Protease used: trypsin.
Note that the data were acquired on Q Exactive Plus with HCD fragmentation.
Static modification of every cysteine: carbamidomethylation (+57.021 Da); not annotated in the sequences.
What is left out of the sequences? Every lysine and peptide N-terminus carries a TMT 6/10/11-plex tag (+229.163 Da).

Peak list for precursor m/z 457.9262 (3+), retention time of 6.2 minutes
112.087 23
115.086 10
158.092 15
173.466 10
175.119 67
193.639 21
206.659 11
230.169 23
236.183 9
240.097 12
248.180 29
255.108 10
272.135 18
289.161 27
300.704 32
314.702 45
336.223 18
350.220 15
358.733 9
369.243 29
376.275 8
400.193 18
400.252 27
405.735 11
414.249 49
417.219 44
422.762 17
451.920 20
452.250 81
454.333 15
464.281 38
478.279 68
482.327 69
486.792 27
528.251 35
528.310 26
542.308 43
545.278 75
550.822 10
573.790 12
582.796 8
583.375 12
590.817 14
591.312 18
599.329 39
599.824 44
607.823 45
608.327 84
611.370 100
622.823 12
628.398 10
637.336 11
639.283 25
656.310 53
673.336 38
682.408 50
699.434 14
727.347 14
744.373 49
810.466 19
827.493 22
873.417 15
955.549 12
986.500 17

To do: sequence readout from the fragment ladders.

The precursor at m/z 457.9262, charge 3+, has a neutral mass of 1370.757 Da.

Beginning at water plus a proton (19.018), read the y ions from the C-terminus:
y1 175.119: +156.101 = R
y2 289.161: +114.042 = N
y3 417.219: +128.058 = Q
y4 545.278: +128.059 = Q
y5 673.336: +128.058 = Q
y6 744.373: +71.037 = A
y7 873.417: +129.044 = E
y8 986.500: +113.083 = L/I
Difference between MH+ and the last y ion: 385.26 = R with the terminal +229.16

b-ion ladder, read starting at the N-terminus, from a single proton (1.007):
b? 628.398: +627.391 = an open gap
b? 699.434: +71.036 = A
b? 827.493: +128.059 = Q
b? 955.549: +128.056 = Q
From the final b ion to the whole peptide (MH+ minus water): 398.20 = an open gap

The peptide in the match is RLEAQQQNR, at 1370.758 Da by calculation. Telling L from I takes more than these masses.

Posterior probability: 99%
Fragment matches: 112.087 immonium R-NH3, 158.092 y1-NH3, 175.119 y1, 193.639 b1++, 230.169 tag ion, 272.135 y2-NH3, 289.161 y2, 314.702 b3++, 350.220 b4++, 400.193 y3-NH3, 405.735 b5-NH3++, 414.249 b5++, 417.219 y3, 451.920 prec-H2O+++, 452.250 prec-NH3+++, 478.279 b6++, 482.327 b2-NH3, 528.251 y4-NH3, 542.308 b7++, 545.278 y4, 590.817 b8-NH3++, 599.329 b8++, 611.370 b3-NH3, 628.398 b3, 656.310 y5-NH3, 673.336 y5, 682.408 b4-NH3, 699.434 b4, 727.347 y6-NH3, 744.373 y6, 810.466 b5-NH3, 827.493 b5, 873.417 y7, 955.549 b6, 986.500 y8